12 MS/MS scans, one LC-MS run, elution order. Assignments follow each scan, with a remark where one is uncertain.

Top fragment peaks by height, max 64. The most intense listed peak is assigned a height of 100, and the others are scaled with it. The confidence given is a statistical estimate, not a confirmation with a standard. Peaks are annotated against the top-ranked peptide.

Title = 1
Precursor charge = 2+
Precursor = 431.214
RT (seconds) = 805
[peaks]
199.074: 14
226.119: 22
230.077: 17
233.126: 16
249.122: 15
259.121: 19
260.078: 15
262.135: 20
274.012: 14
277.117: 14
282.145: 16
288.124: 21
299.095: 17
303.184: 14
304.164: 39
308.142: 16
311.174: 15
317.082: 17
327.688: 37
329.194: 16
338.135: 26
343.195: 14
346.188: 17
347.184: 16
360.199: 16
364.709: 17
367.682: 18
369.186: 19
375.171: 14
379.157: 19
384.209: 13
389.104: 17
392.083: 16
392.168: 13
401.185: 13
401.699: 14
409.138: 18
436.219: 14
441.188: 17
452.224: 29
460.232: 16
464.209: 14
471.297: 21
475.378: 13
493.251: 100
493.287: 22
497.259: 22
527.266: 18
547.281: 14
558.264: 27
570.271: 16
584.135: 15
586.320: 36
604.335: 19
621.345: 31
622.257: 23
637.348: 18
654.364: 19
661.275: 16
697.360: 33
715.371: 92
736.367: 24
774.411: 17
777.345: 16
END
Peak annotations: -
Call: not identified

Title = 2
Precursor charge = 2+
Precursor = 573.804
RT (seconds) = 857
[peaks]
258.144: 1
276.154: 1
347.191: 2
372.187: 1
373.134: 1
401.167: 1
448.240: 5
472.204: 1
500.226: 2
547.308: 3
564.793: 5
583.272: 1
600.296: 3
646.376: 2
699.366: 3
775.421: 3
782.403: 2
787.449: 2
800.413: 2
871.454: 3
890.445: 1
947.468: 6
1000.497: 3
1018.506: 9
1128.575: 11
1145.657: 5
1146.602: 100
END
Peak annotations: -
Call: unassigned

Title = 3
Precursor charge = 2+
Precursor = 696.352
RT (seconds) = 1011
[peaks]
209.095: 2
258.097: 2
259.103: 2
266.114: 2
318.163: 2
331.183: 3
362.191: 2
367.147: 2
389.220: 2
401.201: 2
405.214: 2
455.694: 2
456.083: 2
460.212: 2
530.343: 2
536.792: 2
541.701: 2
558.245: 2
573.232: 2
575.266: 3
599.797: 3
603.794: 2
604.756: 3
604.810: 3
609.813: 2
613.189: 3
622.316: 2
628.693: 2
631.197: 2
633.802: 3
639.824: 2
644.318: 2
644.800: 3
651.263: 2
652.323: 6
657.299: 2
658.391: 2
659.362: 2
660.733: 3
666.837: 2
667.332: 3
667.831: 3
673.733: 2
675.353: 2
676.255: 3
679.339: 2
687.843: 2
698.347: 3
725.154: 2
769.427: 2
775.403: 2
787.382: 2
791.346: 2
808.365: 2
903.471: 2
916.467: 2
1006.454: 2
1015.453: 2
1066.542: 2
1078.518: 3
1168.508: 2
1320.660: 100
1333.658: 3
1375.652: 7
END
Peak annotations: -
Call: unassigned

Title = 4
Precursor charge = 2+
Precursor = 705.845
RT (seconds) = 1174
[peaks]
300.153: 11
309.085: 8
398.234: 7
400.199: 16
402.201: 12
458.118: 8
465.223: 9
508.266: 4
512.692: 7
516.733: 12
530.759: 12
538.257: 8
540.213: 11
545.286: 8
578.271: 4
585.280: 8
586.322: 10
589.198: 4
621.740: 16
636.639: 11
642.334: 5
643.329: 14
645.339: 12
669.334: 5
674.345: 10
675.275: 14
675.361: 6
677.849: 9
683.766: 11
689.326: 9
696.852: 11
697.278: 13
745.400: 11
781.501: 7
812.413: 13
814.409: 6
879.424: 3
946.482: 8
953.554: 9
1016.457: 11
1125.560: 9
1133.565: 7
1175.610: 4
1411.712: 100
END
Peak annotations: -
Call: unidentified

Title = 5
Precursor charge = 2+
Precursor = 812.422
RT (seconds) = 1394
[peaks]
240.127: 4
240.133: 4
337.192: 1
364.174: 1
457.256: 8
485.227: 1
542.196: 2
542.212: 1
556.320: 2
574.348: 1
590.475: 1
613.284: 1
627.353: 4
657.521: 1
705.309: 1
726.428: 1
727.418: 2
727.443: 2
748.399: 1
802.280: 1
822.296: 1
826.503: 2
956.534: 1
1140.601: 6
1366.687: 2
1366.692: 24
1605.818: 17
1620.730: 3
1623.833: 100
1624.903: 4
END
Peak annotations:
457.256: y4
1623.833: p
Call: SERIRTYNFPQGR
Reliability: 60%
Other contenders: EKPQEGEVVAVGPGAR with an M+1 precursor (20%)
The fragments do not clearly separate these candidates.

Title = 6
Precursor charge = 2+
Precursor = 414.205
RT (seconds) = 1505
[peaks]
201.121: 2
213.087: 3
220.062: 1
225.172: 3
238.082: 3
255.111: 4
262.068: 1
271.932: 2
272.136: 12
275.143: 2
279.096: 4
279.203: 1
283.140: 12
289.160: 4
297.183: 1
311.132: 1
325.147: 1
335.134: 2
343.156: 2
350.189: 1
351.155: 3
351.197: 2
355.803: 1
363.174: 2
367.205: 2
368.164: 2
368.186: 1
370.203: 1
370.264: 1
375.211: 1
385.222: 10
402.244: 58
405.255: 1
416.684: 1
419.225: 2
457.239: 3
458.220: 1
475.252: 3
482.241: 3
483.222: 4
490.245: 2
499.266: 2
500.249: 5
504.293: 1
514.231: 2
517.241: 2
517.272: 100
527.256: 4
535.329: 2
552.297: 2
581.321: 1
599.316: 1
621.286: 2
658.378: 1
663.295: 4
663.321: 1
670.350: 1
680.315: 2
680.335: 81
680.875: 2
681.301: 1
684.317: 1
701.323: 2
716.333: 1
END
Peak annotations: -
Call: no peptide assigned

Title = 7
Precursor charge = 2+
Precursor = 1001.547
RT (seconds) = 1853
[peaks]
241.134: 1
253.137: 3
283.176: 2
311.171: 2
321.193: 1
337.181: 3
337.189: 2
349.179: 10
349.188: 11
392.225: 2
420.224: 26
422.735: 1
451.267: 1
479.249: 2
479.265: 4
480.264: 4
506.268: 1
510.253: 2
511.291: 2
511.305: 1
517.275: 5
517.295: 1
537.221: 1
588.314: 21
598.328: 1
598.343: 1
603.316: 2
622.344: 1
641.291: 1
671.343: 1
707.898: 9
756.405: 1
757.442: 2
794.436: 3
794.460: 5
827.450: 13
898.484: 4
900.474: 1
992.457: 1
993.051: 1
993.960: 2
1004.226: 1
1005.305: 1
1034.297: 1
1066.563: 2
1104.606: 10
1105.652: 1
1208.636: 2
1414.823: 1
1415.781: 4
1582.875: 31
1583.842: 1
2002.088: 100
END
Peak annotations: -
Call: none found

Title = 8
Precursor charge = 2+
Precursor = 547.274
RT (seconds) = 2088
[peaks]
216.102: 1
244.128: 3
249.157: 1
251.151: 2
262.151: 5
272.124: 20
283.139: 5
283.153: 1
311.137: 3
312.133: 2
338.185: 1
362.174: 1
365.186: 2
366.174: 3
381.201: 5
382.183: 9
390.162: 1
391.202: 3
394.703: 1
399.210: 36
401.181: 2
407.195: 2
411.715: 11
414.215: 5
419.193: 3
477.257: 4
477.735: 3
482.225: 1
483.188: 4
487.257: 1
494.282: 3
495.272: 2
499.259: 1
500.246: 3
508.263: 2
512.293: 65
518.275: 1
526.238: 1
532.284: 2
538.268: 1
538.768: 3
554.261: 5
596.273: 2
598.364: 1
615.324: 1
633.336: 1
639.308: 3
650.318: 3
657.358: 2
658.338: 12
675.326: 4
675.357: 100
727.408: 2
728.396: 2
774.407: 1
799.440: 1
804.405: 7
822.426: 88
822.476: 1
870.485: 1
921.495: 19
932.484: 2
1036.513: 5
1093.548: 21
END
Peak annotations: -
Call: none found

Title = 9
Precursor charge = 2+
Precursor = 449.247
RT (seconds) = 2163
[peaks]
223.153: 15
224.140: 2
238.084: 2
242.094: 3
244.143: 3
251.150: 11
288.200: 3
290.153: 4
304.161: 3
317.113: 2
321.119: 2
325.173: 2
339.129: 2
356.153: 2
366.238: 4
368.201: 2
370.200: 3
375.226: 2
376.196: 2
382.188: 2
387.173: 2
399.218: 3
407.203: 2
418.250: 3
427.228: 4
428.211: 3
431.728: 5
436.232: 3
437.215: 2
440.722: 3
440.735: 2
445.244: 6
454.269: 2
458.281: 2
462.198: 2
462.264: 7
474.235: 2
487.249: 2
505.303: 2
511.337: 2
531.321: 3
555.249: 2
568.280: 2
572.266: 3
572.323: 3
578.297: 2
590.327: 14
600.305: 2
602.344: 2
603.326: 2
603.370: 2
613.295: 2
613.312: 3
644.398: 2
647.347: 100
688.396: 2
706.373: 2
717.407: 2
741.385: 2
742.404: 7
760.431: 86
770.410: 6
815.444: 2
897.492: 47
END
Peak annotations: -
Call: unknown

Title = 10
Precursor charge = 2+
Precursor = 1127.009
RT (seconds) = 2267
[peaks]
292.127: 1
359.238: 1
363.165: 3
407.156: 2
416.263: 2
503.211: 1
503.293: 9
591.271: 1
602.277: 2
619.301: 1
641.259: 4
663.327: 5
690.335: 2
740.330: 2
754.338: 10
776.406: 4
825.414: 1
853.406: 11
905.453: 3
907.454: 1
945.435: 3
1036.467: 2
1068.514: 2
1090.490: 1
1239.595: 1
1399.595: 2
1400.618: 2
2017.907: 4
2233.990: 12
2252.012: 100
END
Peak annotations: -
Call: none found
Part of the spectrum fits: AYQYDIVC(cam)NGYELC(cam)SGAIR (2+, m/z 1126.51): y3 359.238, b3 363.165, y4 416.263, y5 503.293, b5 641.259, y6 663.327, b6 754.338, y7 776.406, b7 853.406, y8 905.453, y9 1068.514, y17 2017.907

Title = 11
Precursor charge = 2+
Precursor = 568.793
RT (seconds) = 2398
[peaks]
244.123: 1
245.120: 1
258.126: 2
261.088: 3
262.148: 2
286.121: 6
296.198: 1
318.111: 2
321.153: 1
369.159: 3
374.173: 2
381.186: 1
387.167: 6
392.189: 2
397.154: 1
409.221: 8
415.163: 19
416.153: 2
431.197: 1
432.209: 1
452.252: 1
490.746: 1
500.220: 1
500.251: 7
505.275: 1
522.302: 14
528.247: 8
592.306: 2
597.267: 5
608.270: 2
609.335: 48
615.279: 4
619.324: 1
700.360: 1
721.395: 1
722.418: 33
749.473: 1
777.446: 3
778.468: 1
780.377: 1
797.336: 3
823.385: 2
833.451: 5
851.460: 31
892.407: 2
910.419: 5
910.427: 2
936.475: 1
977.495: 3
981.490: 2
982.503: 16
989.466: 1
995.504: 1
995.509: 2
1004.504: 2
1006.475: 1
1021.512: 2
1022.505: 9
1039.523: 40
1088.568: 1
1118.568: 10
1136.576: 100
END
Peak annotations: -
Call: no peptide assigned

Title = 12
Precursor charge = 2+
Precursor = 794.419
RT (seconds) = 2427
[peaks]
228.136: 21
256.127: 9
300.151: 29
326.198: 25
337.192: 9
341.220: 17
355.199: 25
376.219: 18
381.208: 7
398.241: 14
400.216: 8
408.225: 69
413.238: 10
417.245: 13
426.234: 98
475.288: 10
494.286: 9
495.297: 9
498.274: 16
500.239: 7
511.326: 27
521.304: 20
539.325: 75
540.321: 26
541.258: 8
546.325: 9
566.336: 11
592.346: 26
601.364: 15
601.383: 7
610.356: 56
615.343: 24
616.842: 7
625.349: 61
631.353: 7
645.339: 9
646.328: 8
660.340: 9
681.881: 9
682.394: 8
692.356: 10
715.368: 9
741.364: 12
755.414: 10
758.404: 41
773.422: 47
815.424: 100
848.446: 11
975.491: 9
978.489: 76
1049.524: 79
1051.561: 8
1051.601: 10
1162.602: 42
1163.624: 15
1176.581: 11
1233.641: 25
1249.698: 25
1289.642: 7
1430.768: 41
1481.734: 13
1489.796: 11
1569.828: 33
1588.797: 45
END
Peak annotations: -
Call: not identified

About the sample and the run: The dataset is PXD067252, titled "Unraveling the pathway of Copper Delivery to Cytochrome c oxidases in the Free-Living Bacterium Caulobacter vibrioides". The sample is from Caulobacter vibrioides NA1000. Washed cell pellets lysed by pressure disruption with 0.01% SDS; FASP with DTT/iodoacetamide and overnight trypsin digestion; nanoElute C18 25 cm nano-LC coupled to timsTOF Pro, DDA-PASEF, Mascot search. The sample: strain: NA1000; material: whole cells. The protease used was trypsin. Tandem mass spectra were obtained on timsTOF Pro.